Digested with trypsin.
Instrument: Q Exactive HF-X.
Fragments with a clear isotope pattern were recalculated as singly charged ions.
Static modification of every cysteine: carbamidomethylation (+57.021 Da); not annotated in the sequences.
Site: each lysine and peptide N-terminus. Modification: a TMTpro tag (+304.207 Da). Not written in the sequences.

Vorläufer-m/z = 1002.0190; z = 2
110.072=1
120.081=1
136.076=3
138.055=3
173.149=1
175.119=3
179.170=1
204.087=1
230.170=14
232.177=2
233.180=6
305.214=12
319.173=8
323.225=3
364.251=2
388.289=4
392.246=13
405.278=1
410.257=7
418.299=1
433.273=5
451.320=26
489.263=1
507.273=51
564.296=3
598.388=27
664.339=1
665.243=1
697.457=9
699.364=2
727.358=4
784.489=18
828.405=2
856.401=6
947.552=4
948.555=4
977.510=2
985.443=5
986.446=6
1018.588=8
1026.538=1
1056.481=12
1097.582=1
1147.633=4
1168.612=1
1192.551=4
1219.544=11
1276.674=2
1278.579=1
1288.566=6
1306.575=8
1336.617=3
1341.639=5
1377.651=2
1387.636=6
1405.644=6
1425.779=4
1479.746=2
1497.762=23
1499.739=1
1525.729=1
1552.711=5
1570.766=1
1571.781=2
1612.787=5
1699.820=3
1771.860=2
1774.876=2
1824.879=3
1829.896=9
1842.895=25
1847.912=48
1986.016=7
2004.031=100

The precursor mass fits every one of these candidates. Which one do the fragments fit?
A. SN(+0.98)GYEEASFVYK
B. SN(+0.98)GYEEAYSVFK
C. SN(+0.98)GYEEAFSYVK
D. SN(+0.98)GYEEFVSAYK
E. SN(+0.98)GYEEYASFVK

B

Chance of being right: 0.99
Peak annotations: y1 = 451.320; y2 = 598.388; y3 = 697.457; y4 = 784.489; y5 = 947.552; y6 = 1018.588; y7 = 1147.633; y8 = 1276.674; b1 = 392.246; b2 = 507.273; b3 = 564.296; b4 = 727.358; b5 = 856.401; b6 = 985.443; b7 = 1056.481; b8 = 1219.544; b9 = 1306.575; b10 = 1405.644; b11 = 1552.711; y10-NH3 = 1479.746; b2-H2O = 489.263; b9-H2O = 1288.566; b10-H2O = 1387.636; a1 = 364.251; a4 = 699.364; a5 = 828.405; a9 = 1278.579; a10 = 1377.651; F immonium = 120.081; Y immonium = 136.076; whole tag = 305.214; y5 iso1 = 948.555